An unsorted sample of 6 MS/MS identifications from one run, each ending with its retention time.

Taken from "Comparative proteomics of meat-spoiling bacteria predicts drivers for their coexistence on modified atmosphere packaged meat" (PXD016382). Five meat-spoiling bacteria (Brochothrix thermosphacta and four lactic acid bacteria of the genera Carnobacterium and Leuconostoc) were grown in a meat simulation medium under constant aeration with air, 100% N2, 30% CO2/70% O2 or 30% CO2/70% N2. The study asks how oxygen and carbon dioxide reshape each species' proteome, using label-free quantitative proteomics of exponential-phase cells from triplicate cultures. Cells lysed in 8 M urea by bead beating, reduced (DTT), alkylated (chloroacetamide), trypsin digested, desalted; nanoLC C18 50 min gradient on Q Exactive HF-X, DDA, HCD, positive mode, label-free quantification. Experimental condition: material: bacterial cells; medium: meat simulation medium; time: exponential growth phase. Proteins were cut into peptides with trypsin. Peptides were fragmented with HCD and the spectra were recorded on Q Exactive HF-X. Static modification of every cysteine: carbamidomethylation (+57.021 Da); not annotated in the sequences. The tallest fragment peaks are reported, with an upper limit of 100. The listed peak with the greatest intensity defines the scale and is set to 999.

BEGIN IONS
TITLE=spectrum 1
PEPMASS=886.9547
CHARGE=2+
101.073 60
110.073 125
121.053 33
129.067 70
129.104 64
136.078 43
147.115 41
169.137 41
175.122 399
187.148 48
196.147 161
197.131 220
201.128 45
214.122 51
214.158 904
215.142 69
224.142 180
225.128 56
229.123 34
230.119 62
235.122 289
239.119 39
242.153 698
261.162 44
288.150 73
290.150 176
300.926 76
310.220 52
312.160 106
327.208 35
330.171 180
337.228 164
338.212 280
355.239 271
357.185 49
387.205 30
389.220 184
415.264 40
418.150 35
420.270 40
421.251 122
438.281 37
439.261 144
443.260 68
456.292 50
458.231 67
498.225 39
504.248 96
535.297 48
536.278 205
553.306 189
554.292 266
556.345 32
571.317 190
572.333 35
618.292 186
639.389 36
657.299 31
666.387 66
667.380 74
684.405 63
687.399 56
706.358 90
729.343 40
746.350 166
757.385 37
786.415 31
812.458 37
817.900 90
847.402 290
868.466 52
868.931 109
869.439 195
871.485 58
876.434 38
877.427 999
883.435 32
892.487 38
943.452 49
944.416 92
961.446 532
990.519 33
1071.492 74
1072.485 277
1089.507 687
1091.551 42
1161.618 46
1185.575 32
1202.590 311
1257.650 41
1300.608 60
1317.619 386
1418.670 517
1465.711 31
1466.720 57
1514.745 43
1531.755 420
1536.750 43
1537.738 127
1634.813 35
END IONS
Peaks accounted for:
175.12,y1
290.15,y2
389.22,y3
504.25,y4
618.29,y5
746.35,y6
847.40,y7
961.45,y8
1089.51,y9
1202.59,y10
1317.62,y11
1418.67,y12
1531.76,y13
242.15,b2
355.24,b3
456.29,b4
571.32,b5
684.41,b6
812.46,b7
944.42,y8-NH3
1071.49,y9-H2O
1072.49,y9-NH3
1185.58,y10-NH3
224.14,b2-H2O
225.13,b2-NH3
337.23,b3-H2O
338.21,b3-NH3
438.28,b4-H2O
439.26,b4-NH3
553.31,b5-H2O
554.29,b5-NH3
666.39,b6-H2O
667.38,b6-NH3
1466.72,b13-NH3
101.07,a1
214.16,a2
187.15,int. LT-CO
197.13,int. LT-H2O
201.13,int. DI-CO
215.14,int. LT
229.12,int. DI
312.16,int. LTD-H2O
330.17,int. LTD
443.26,int. ILTD
458.23,int. TDIQ
ID: QILTDIQNTQNDVDR
Certainty: 99%
RT: 43.7 min

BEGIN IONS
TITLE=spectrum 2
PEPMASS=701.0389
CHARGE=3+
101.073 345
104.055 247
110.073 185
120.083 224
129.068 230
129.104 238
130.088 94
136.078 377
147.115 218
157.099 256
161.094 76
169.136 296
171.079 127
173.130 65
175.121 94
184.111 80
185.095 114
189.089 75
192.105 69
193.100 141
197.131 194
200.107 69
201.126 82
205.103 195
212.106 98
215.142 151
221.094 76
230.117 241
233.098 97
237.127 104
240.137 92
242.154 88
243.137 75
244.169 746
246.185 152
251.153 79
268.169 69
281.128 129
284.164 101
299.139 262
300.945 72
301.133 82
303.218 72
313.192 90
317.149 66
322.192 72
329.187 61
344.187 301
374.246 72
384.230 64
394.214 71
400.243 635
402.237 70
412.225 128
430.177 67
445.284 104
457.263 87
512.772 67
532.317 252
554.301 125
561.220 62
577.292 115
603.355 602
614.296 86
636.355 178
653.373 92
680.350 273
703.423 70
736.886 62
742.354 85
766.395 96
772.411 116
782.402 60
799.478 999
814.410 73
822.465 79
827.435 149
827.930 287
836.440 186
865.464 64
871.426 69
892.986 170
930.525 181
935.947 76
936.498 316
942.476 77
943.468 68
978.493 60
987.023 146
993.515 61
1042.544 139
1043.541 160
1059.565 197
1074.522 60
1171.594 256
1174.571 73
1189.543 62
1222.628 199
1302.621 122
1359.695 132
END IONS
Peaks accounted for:
147.12,y1
246.19,y2
374.25,y3
445.28,y4
532.32,y5
603.36,y6
799.48,y8
400.24,y8 2+
930.53,y9
1059.57,y10
1222.63,y11
1359.70,y12
680.35,y12 2+
736.89,y13 2+
772.41,y14 2+
836.44,y15 2+
892.99,y16 2+
936.50,y17 2+
987.02,y18 2+
129.07,b2
230.12,b3
317.15,b4
1042.54,b10
1171.59,b11
1302.62,b12
129.10,y1-H2O
130.09,y1-NH3
827.44,y15-H2O 2+
827.93,y15-NH3 2+
212.11,b3-H2O
299.14,b4-H2O
412.23,b5-H2O
512.77,b10-H2O 2+
577.29,b11-H2O 2+
101.07,a2
161.09,int. TS-CO
169.14,int. PV-CO
171.08,int. TS-H2O
173.13,int. SL-CO
189.09,int. TS
197.13,int. PV
200.11,int. QA
201.13,int. SL
242.15,int. LQ
251.15,int. IH
268.17,int. PVA
301.13,int. HY
313.19,int. LQA
322.19,int. AIH
329.19,int. SLQ
430.18,int. HYE
554.30,int. PVASAQ
561.22,int. HYEM
104.06,immonium M
110.07,immonium H
136.08,immonium Y
1043.54,b10 13C
ID: GATSLQAIHYEMPVASAQVK
Certainty: 99%
RT: 47.1 min

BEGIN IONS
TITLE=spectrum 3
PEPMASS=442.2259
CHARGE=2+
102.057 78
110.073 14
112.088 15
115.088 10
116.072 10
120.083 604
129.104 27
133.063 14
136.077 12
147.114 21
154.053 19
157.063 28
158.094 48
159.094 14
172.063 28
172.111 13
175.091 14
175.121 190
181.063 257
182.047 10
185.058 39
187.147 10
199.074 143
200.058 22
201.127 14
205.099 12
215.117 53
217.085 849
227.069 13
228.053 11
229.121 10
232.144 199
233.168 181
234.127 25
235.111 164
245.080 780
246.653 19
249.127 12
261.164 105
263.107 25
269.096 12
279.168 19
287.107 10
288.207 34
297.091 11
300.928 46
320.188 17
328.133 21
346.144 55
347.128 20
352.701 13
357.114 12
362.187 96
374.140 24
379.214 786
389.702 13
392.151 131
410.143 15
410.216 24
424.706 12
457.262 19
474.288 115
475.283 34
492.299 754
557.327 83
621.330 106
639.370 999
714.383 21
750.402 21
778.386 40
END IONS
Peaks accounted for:
175.12,y1
232.14,y2
379.21,y3
492.30,y4
246.65,y4 2+
639.37,y5
320.19,y5 2+
245.08,b2
392.15,b3
158.09,y1-NH3
215.12,y2-NH3
362.19,y3-NH3
474.29,y4-H2O
750.40,y6-H2O
227.07,b2-H2O
374.14,b3-H2O
217.09,a2
205.10,int. FG
233.17,int. FL-CO
261.16,int. FL
102.06,immonium E
112.09,immonium R-NH3
120.08,immonium F
ID: DEFLFGR
Certainty: 99%
RT: 50.7 min

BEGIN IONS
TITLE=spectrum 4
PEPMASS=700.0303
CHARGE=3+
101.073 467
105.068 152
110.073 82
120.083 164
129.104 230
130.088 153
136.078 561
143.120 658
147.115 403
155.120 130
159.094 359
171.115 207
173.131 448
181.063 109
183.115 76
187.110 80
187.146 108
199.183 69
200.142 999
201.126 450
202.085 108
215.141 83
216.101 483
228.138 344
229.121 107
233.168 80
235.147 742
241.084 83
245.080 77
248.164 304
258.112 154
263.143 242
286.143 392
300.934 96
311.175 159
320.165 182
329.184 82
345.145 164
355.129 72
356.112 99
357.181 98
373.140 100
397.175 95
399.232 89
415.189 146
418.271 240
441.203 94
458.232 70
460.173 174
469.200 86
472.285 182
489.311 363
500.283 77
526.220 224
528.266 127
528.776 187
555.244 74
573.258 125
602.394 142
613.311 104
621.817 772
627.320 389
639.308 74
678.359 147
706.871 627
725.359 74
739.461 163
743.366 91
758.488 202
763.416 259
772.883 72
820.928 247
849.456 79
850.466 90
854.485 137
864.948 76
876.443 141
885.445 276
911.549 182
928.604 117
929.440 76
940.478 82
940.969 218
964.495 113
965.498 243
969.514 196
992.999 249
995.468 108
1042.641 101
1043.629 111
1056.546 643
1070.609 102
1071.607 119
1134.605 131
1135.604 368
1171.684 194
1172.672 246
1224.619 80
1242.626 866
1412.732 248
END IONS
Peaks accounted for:
147.12,y1
248.16,y2
418.27,y4
489.31,y5
602.39,y6
739.46,y7
854.49,y8
969.51,y9
1056.55,y10
528.78,y10 2+
1242.63,y11
621.82,y11 2+
678.36,y12 2+
1412.73,y13
706.87,y13 2+
763.42,y14 2+
820.93,y15 2+
885.45,y16 2+
993.00,y18 2+
201.13,b2
329.18,b3
458.23,b4
573.26,b5
743.37,b7
129.10,y1-H2O
130.09,y1-NH3
472.29,y5-NH3
1224.62,y11-H2O
613.31,y11-NH3 2+
876.44,y16-H2O 2+
940.48,y17-H2O 2+
940.97,y17-NH3 2+
183.12,b2-H2O
311.18,b3-H2O
441.20,b4-NH3
555.24,b5-H2O
725.36,b7-H2O
173.13,a2
143.12,int. LG-CO
171.12,int. LG
187.15,int. LT-CO
215.14,int. LT
216.10,int. SQ
229.12,int. DL
245.08,int. ED
258.11,int. QE
286.14,int. DLG
345.15,int. SQE
355.13,int. QED-H2O
373.14,int. QED
399.23,int. DLGI
415.19,int. EDLG
460.17,int. SQED
101.07,immonium Q
110.07,immonium H
159.09,immonium W
ID: ISQEDLGIWSDDHIAGLTK
Certainty: 99%
RT: 53.4 min

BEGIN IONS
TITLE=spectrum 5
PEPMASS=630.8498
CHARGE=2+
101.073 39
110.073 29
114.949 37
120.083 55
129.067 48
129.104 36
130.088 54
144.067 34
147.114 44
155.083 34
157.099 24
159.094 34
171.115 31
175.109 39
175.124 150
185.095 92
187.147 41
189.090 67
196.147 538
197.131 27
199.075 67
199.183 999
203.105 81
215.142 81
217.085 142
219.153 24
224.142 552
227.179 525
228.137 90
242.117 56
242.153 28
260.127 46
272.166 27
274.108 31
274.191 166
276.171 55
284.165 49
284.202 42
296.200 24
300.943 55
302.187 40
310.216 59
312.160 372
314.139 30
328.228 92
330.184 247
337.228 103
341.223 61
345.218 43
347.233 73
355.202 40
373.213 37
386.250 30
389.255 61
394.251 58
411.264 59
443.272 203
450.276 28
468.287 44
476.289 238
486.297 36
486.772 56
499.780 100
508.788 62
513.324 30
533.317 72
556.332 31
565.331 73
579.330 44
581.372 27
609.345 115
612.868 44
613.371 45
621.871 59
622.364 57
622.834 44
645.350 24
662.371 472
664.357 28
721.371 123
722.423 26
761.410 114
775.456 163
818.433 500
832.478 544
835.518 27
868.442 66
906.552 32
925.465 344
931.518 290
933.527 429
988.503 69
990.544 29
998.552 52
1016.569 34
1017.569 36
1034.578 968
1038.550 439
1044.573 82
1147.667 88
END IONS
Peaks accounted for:
147.11,y1
347.23,y3
533.32,y4
664.36,y5
761.41,y6
818.43,y7
931.52,y8
217.09,b2
129.10,y1-H2O
130.09,y1-NH3
199.08,b2-H2O
312.16,b3-H2O
189.09,a2
159.09,immonium W
ID: DTIIGPMWSLK
Certainty: 90%
Probably mixed in: LLTTGLWSLTR, charge 2, m/z 630.88; its peaks: b2 227.18, y2 276.17, b3 328.23, y3 389.26, y4 476.29, b5 486.30, y5 662.37, y6 775.46, y7 832.48, y8 933.53, y9 1034.58, y10 1147.67
RT: 58.3 min

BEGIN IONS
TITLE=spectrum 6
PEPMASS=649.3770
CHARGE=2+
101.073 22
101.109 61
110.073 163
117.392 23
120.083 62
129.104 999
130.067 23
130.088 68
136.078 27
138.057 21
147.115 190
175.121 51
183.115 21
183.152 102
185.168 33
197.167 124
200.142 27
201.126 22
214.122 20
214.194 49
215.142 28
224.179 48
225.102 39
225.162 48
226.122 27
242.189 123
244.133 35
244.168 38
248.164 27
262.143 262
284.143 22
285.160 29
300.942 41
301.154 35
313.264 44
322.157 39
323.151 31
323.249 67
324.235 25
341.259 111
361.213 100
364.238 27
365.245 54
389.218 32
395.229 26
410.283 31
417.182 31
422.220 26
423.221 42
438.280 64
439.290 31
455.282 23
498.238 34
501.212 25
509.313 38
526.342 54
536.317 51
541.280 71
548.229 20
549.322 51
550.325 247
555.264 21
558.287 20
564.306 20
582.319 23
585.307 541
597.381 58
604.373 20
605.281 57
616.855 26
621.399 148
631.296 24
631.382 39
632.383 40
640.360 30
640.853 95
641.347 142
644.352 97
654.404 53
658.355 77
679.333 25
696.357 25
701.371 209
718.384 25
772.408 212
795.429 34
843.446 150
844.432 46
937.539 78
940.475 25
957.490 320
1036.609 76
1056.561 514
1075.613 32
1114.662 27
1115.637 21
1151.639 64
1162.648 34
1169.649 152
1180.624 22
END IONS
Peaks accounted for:
147.12,y1
262.14,y2
361.21,y3
644.35,y5
701.37,y6
772.41,y7
843.45,y8
957.49,y9
1056.56,y10
1169.65,y11
242.19,b2
341.26,b3
526.34,b5
597.38,b6
654.40,b7
937.54,b9
1036.61,b10
1151.64,b11
129.10,y1-H2O
130.09,y1-NH3
244.13,y2-H2O
224.18,b2-H2O
225.16,b2-NH3
323.25,b3-H2O
324.24,b3-NH3
438.28,b4-NH3
509.31,b5-NH3
101.11,a1
214.19,a2
313.26,a3
214.12,int. VN
226.12,int. AGP
284.14,int. PW
285.16,int. VNA
498.24,int. PWVD
ID: KIVNAAGPWVDK
Certainty: 99%
RT: 38.4 min